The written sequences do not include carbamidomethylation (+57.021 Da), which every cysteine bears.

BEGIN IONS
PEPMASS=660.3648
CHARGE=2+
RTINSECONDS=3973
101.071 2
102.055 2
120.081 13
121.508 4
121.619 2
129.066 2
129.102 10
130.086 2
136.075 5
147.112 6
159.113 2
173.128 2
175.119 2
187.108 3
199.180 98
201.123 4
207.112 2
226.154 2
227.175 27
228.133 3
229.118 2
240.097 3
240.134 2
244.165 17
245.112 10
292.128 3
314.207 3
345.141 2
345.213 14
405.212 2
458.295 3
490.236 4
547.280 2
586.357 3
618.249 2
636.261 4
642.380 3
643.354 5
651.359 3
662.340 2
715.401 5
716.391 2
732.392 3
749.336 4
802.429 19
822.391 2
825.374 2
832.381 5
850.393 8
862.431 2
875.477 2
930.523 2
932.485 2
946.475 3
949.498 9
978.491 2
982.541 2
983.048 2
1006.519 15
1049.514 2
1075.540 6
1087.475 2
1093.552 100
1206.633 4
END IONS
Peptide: LISGFSEQITPK - very strong
Modified residues: none
Calculated monoisotopic mass: 1318.7133 Da
Precursor error: +1.3 ppm
Intensity explained: 79%
Cleavages seen: 11 of 11
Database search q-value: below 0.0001
Observed mass: 1318.715 Da
Peak annotations:
y10: 1093.552
a2: 199.180
b2: 227.175
y7: 802.429
y2: 244.165
y9: 1006.519
y3: 345.213
F immonium: 120.081
y1-H2O: 129.102
y8: 949.498
y10-H2O: 1075.540
y1: 147.112
y6: 715.401
internal IS: 201.123
y11: 1206.633
y5: 586.357
internal SGF: 292.128
b3: 314.207
p-H2O++: 651.359
y4: 458.295
E immonium: 102.055
y1-NH3: 130.086
internal ISGF: 405.212
b8: 862.431
internal SEQ: 345.141
Q immonium: 101.071
y2-H2O: 226.154
y10++: 547.280
internal IS-CO: 173.128

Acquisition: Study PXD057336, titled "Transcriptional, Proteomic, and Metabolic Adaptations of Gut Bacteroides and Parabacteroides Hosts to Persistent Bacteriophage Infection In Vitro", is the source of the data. Peptides were produced with trypsin as the protease. Recorded with HCD fragmentation (instrument: Orbitrap Exploris 480).